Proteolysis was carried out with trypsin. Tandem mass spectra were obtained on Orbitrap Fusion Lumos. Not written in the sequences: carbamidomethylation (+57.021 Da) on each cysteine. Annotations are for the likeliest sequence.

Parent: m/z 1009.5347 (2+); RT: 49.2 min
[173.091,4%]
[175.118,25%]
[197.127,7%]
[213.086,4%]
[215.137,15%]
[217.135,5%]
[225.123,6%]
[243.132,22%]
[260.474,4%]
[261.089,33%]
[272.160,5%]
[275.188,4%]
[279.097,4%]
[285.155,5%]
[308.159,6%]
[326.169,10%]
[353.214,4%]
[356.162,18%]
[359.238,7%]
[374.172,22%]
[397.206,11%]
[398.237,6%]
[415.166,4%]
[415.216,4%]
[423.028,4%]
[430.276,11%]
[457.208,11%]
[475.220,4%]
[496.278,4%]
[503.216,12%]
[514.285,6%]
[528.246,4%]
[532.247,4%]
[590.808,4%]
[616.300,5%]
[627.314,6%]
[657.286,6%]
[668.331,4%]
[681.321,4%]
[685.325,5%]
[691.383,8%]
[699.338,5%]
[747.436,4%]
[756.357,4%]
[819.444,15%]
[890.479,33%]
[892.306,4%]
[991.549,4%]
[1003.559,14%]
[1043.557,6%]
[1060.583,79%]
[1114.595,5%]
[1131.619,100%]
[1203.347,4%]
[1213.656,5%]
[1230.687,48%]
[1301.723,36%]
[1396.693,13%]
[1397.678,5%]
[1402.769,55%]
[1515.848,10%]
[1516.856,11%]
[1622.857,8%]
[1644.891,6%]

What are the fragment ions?
175.12 = y_1, 359.24 = y_3, 430.28 = y_4, 691.38 = y_6, 819.44 = y_7, 890.48 = y_8, 1003.56 = y_9, 1060.58 = y_10, 1131.62 = y_11, 1230.69 = y_12, 1301.72 = y_13, 1402.77 = y_14, 1515.85 = y_15, 1644.89 = y_16, 243.13 = b_2, 374.17 = b_3, 503.22 = b_4, 616.30 = b_5, 1043.56 = y_10-17, 1114.60 = y_11-17, 1213.66 = y_12-17, 225.12 = b_2-18, 356.16 = b_3-18, 699.34 = b_6-18, 215.14 = a_2, 475.22 = a_4, 173.09 = int. TA, 261.09 = int. ME, 272.16 = int. TAV, 415.22 = int. EITA, 1516.86 = y_15+i

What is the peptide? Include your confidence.
ELMEITAVAGLAQNFAALR [confident]